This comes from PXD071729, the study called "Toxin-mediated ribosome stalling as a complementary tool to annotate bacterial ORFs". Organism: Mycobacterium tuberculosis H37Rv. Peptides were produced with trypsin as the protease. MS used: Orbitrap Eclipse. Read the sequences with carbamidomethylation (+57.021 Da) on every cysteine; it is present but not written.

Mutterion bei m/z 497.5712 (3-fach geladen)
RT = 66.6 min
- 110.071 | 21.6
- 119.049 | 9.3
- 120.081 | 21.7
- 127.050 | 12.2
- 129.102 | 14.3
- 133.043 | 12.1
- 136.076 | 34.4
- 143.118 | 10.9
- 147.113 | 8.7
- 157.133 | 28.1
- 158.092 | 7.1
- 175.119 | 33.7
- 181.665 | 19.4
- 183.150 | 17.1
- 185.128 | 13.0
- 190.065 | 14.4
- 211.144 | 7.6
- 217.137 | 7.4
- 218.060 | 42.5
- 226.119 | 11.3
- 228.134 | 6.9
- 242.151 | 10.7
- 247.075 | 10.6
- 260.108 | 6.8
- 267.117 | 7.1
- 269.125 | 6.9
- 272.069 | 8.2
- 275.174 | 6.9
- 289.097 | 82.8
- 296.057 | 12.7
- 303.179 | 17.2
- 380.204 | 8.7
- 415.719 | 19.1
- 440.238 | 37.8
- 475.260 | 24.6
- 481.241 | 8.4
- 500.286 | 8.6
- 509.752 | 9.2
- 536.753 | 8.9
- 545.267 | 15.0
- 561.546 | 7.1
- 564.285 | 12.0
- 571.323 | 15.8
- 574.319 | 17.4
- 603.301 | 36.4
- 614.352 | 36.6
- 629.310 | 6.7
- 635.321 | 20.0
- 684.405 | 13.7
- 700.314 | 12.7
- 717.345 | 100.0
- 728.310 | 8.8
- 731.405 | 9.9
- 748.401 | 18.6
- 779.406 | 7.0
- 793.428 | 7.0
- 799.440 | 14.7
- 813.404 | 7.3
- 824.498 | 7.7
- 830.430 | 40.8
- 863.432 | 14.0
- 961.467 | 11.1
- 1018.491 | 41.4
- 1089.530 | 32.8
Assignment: CGAIAGMLNYHQR
Chance of being right: 0.99
Monoisotopic mass: 1489.6918 Da
Explained intensity: 61%
Backbone bonds with an ion: 11 of 12
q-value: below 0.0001
Protein match: Medium/long-chain-fatty-acid--CoA ligase FadD6 (fadD6, O05307)
Residues: 120-132
Organism: Mycobacterium tuberculosis
Neutral mass: 1489.692 Da
Order taken from the database: C1-G2
Peak annotations:
  110.071 H immonium
  133.043 a1
  136.076 Y immonium
  157.133 AI-28 internal
  158.092 y1-17
  175.119 y1
  185.128 AI internal
  190.065 a2
  218.060 b2
  228.134 LN internal
  242.151 GAI internal
  260.108 AGM internal
  289.097 b3
  303.179 y2
  415.719 y6^2+
  440.238 y3
  481.241 y7^2+
  509.752 y8^2+
  536.753 y9-17^2+
  545.267 y9^2+
  603.301 y4
  700.314 y5-17
  717.345 y5
  813.404 y6-17
  830.430 y6
  961.467 y7
  1018.491 y8
  1089.530 y9
Likely also present: MDLAEM[+15.9949]LR (2+), giving b2 247.075, y4 564.285, y5 635.321, y6 748.401, y7 863.432